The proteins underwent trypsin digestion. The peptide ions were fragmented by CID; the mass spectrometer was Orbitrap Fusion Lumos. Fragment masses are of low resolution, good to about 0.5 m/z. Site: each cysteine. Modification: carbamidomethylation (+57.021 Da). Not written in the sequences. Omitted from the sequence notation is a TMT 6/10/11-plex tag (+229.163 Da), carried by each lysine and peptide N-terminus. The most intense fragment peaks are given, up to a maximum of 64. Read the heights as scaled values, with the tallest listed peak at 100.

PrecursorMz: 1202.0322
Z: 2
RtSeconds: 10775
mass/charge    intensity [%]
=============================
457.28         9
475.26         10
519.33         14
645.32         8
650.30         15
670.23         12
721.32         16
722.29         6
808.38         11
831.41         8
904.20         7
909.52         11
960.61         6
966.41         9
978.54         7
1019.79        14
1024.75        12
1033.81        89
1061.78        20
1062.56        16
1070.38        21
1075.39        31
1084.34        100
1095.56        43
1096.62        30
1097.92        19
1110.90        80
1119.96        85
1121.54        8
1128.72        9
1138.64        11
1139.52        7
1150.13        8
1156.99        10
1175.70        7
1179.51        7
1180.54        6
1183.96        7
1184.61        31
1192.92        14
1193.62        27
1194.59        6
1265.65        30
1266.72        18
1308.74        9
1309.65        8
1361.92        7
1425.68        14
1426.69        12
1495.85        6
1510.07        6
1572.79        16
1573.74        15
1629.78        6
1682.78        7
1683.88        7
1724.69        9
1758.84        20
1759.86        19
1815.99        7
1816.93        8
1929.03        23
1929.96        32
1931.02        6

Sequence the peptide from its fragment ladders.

The uncharged mass of the precursor at m/z 1202.0322 (2+) is 2402.050 Da.

y series | from C-terminus | start H2O + H+ (19.018):
y(n) 475.26: +456.24 = a gap (could be K(+229.16) + V, in either order)
y(n) 645.32: +170.06 = a gap (could be A + V, or G + L/I, in either order)
y(n) 831.41: +186.09 = a gap (could be W, or A + D, or E + G, or S + V, in either order)
y(n) 978.54: +147.13 = F
y(n) 1138.64: +160.10 = C(+57.02)
y(n) 1308.74: +170.10 = a gap (could be A + V, or G + L/I, in either order)
y(n) 1682.78: +374.04 = an unassigned stretch
Subtracting the last y ion from MH+: 720.28 = an unassigned stretch

Reading from the N-terminal end, the b series starts at a proton (1.007):
b2 519.33: +518.32 = a gap (could be C(+57.02) + E, after taking off the terminal +229.16, in either order)
b3 650.30: +130.97 = M
b4 721.32: +71.02 = A
b5 808.38: +87.06 = S
b6 909.52: +101.14 = T
b7 966.41: +56.89 = G
b8 1095.56: +129.15 = E
b9 1194.59: +99.03 = V
b10 1265.65: +71.06 = A
b11 1425.68: +160.03 = C(+57.02)
b12 1572.79: +147.11 = F
b13 1629.78: +56.99 = G
b14 1758.84: +129.06 = E
b15 1815.99: +57.15 = G
b16 1929.03: +113.04 = L/I
Between the last b ion and the whole peptide (MH+ - H2O): 456.02 = a gap (could be K(+229.16) + V, in either order)

Result: {518.32}MASTGEVACFGEGL{456.24}, incomplete where a mass is shown. L is written for L/I.

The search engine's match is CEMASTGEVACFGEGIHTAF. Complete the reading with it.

(+229.16)-C(+57.02)E accounts for the 518.32 gap (calc. 518.236).
HTAF accounts for the 456.24 gap (calc. 456.212).
Whole peptide: calculated 2402.054 Da, measured 2402.050.

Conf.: almost certain
Matched peaks:
* 457.28 = y4-18
* 475.26 = y4
* 519.33 = b2
* 645.32 = y6
* 650.30 = b3
* 721.32 = b4
* 722.29 = b4 isotope
* 808.38 = b5
* 831.41 = y8
* 909.52 = b6
* 960.61 = y9-18
* 966.41 = b7
* 978.54 = y9
* 1033.81 = b17^2
* 1084.34 = b18^2
* 1095.56 = b8
* 1096.62 = b8 isotope
* 1119.96 = b19^2
* 1121.54 = y10-17
* 1138.64 = y10
* 1139.52 = y10 isotope
* 1192.92 = prec-18^2
* 1194.59 = b9
* 1265.65 = b10
* 1266.72 = b10 isotope
* 1308.74 = y12
* 1309.65 = y12 isotope
* 1425.68 = b11
* 1426.69 = b11 isotope
* 1572.79 = b12
* 1573.74 = b12 isotope
* 1629.78 = b13
* 1682.78 = y16
* 1683.88 = y16 isotope
* 1758.84 = b14
* 1759.86 = b14 isotope
* 1815.99 = b15
* 1816.93 = b15 isotope
* 1929.03 = b16
* 1929.96 = b16 isotope